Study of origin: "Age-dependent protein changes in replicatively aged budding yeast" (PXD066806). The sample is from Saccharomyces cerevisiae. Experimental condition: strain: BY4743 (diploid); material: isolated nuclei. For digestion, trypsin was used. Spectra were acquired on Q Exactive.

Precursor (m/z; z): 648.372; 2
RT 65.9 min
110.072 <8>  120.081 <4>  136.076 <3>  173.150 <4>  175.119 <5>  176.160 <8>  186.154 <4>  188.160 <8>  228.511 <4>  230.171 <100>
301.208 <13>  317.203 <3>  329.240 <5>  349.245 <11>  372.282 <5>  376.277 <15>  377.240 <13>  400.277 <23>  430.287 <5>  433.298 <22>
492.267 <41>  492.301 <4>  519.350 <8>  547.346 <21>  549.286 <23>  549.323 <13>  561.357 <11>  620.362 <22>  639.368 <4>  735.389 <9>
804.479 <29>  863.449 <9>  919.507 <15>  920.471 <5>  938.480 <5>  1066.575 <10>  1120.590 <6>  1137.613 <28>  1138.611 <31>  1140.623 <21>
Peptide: [+229.1629]-FDGVSQGK[+229.1629] [0.99]
Chemical formula: C52[13C]8H96N12[15N]2O17
Calculated monoisotopic mass: 1294.7287 Da
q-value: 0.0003
Taxon: Saccharomyces cerevisiae
Precursor neutral mass: 1294.729 Da
Residues whose order the peaks leave open: V4-S5
Assigned peaks:
120.081  F immonium
230.171  cleaved tag
349.245  a1
376.277  y1
377.240  b1
433.298  y2
492.267  b2
549.286  b3
561.357  y3
639.368  p-H2O²⁺
735.389  b5
804.479  y6
863.449  b6
919.507  y7
920.471  b7